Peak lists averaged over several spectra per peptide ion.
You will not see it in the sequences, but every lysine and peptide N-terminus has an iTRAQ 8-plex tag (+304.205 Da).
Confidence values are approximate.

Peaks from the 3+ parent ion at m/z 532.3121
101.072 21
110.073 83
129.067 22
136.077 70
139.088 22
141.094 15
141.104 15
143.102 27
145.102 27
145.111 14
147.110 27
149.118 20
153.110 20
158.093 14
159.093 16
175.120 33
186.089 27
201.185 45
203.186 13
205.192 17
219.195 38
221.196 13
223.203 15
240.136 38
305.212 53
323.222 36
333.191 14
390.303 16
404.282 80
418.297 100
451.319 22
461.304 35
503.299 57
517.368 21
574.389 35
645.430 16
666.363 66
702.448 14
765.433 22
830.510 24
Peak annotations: 101.072: Q immonium, 136.077: Y immonium, 158.093: y1-NH3, 175.120: y1, 186.089: GAG internal, 305.212: whole tag, 333.191: y3, 404.282: b1, 503.299: y5, 517.368: b2, 574.389: b3, 645.430: b4, 666.363: y6, 702.448: b5, 765.433: y7, 830.510: b6
Interpretation: VIGAGQVYGLSAR, probability 99%
Mods: only the fixed ones; Molecular formula: C64[13C]7H119N20[15N]O20; Calculated mass: 1593.9145 Da; Explained intensity: 45%; Bond coverage: 10 of 12; Protein: Glucans biosynthesis protein G (mdoG, P33136); Protein's organism: Escherichia coli

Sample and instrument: The sample was prepared from Escherichia coli. The peptide ions were fragmented by HCD.